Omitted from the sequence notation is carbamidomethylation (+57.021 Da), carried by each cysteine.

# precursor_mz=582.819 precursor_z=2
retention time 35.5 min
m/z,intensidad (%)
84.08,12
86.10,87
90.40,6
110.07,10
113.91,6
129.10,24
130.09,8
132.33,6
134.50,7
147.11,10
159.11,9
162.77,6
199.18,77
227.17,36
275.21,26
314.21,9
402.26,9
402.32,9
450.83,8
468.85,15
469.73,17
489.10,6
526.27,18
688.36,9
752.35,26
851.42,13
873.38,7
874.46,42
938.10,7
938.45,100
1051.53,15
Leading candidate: ILSVNM[Oxidation]TDKK, probability 0.99
Modifications: oxidation on M6; Formula: C49H89N13O17S; Monoisotopic mass: 1163.6220 Da; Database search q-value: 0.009; Protein: Sucrase-isomaltase, intestinal (Mgam, A0A571BF69); Order not fixed by the main ion series: N5-D8
Annotation:
| m/z | ion |
|---|---|
| 147.11 | y1 |
| 275.21 | y2 |
| 752.35 | y6 |
| 851.42 | y7 |
| 938.45 | y8 |
| 469.73 | y8^2+ |
| 1051.53 | y9 |
| 526.27 | y9^2+ |
| 227.17 | b2 |
| 314.21 | b3 |
| 129.10 | y1-H2O |
| 130.09 | y1-NH3 |
| 688.36 | y6-CH4SO |
| 874.46 | y8-CH4SO |
| 873.38 | b8-NH3 |
| 199.18 | a2 |
| 84.08 | K-NH3 immonium |
| 86.10 | L/I immonium |

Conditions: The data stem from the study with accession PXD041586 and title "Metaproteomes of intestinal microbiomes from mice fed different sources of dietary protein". Fecal pellets bead-beaten in SDT buffer, FASP with trypsin digestion; 600 ng peptides on 75 cm C18 EASY-Spray column, 140-min gradient, Q Exactive HF data-dependent acquisition; spectral counting. Digestion of the proteins employed trypsin. These are HCD spectra acquired on Q Exactive HF.